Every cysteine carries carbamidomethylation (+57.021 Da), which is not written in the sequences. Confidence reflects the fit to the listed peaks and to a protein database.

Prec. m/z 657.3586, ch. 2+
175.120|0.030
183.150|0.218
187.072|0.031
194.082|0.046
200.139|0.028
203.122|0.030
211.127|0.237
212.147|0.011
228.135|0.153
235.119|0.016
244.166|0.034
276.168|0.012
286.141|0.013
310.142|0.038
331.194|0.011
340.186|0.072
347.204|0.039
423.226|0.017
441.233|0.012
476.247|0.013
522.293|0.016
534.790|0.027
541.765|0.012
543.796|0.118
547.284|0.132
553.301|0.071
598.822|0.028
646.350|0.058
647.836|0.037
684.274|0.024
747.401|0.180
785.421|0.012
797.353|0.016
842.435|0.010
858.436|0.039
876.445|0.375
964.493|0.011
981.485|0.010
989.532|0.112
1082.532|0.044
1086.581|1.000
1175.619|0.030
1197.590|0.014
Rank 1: VQPIETVAEATR - 99%
Mods: none
Formula: C56H96N16O20
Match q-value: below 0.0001
Species: Brucella abortus
Order not shown by the fragments: V1-Q2
Fragment matches: y1 = 175.120; a2 = 200.139; b2 = 228.135; y2 = 276.168; PIE internal = 340.186; y3 = 347.204; PIET internal = 441.233; y4 = 476.247; y10-H2O 2+ = 534.790; y10 2+ = 543.796; y5 = 547.284; y11-H2O 2+ = 598.822; y6 = 646.350; y7 = 747.401; y8-H2O = 858.436; y8 = 876.445; y9 = 989.532; y10 = 1086.581

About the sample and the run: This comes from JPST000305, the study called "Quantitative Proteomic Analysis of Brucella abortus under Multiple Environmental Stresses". The sample was taken from Brucella abortus. The protease here was trypsin. Tandem mass spectra were obtained on Q Exactive.